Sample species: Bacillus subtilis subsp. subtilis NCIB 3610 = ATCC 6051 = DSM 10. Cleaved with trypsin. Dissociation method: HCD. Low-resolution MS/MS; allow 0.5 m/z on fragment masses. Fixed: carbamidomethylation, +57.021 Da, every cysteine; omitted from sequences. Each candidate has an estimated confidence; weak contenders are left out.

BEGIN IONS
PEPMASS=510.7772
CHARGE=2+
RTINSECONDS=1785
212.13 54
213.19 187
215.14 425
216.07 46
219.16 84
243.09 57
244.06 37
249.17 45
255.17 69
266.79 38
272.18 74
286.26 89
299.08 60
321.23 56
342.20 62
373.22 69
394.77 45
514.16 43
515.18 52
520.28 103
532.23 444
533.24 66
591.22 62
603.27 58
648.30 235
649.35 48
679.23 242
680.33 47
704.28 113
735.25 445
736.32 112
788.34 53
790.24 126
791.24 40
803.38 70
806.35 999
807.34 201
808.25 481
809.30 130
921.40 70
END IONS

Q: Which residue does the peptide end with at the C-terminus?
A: Residue: arginine (R).

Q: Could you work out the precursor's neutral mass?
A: The m/z less the proton mass (1.00728), all multiplied by 2, is 1019.540 Da.

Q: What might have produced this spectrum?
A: TLASGAFTPR
How sure: 99%

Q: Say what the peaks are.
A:
y2 272.18
y4 520.28
y5 591.22
y7 735.25
y8 806.35
b2 215.14
b3 286.26
y2-NH3 255.17
y8-H2O 788.34
y6 or b7 648.30
y7 M+1 736.32
y8 M+1 807.34